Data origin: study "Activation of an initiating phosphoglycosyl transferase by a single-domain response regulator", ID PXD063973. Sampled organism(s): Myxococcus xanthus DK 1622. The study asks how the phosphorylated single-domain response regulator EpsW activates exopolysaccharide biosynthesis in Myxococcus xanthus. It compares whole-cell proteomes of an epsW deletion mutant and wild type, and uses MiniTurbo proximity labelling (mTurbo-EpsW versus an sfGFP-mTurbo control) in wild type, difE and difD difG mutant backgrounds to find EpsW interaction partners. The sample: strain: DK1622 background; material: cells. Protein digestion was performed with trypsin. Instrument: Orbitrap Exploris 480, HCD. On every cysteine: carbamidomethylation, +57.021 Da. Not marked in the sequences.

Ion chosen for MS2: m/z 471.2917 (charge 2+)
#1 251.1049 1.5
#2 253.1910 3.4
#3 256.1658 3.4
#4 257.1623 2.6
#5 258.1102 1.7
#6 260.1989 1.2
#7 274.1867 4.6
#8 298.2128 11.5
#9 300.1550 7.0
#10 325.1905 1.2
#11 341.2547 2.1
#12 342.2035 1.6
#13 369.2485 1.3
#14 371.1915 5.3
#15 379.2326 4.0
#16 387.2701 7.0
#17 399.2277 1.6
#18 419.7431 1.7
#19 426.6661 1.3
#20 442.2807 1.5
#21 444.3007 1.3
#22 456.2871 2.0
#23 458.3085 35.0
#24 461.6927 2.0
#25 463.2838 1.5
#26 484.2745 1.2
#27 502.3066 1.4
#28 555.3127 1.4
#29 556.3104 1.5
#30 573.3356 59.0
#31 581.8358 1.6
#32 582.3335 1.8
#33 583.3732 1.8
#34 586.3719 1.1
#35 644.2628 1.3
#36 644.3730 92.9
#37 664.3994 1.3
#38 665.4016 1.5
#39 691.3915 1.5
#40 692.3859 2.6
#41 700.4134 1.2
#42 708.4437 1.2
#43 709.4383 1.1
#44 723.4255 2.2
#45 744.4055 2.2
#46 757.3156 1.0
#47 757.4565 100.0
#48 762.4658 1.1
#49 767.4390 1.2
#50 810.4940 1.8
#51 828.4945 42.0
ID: LALADALVR (confident)
Modifications: none
Elemental formula: C42H76N12O12
Calculated mass: 940.5706 Da
Mass error: -1.8 ppm
Bonds covered: 7 of 8
Protein match: TPR domain protein (MXAN_1948, Q1DAY7)
Organism: Myxococcus xanthus
Observed mass: 940.569 Da
Residues the ladder does not order: V8-R9
Assignments: 757.4565 (y7) | 644.3730 (y6) | 573.3356 (y5) | 828.4945 (y8) | 458.3085 (y4) | 298.2128 (b3) | 300.1550 (internal LAD) | 387.2701 (y3) | 371.1915 (internal ALAD) | 274.1867 (y2) | 379.2326 (y7++) | 256.1658 (internal ALA) | 257.1623 (y2-NH3) | 341.2547 (a4) | 258.1102 (internal ADA) | 556.3104 (y5-NH3) | 555.3127 (b6) | 369.2485 (b4) | 484.2745 (b5)